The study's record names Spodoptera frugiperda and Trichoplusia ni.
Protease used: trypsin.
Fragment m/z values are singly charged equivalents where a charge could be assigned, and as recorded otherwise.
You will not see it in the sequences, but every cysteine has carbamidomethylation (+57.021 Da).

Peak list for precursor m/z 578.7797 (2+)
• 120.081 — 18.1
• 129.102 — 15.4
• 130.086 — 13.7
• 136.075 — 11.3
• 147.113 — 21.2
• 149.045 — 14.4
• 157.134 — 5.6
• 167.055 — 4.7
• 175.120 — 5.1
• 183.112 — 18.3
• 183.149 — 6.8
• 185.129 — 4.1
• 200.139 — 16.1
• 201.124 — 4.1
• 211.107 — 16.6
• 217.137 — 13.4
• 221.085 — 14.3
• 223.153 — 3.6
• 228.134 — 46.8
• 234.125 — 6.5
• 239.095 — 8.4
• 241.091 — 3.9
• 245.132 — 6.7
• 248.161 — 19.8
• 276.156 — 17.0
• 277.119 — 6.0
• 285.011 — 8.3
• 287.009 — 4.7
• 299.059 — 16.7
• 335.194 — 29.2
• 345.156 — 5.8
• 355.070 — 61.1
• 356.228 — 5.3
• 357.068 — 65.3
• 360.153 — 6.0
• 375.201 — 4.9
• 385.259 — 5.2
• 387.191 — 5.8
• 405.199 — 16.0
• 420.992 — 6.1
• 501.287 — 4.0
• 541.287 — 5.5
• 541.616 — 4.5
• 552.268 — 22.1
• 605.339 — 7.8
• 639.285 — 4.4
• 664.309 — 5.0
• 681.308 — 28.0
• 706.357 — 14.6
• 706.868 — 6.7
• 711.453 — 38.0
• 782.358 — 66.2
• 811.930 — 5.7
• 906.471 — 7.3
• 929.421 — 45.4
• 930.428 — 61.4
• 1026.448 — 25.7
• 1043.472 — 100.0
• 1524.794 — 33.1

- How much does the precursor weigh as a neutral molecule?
  1155.545 Da, found by subtracting 1.00728 from the m/z and multiplying the difference by 2.

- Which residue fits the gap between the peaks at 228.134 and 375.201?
  With a residue mass of 147.068, phenylalanine (F) matches the gap of 147.067.

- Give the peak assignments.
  {"147.11": "y1", "276.16": "y2", "405.20": "y3", "552.27": "y4", "681.31": "y5", "782.36": "y6", "929.42": "y7", "1043.47": "y8", "228.13": "b2", "375.20": "b3", "129.10": "y1-H2O", "130.09": "y1-NH3", "387.19": "y3-H2O", "1026.45": "y8-NH3", "211.11": "b2-NH3", "200.14": "a2", "277.12": "int. EF", "120.08": "imm(F)"}

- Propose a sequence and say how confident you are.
  INFTEFEEK
Chance of being right: 99%

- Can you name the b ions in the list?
  b2 and b3.

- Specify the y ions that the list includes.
  y1, y2, y3, y4, y5, y6, y7 and y8.

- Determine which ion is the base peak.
  You are looking at y8 at m/z 1043.472, which corresponds to the last 8 residues (NFTEFEEK), charge 1+.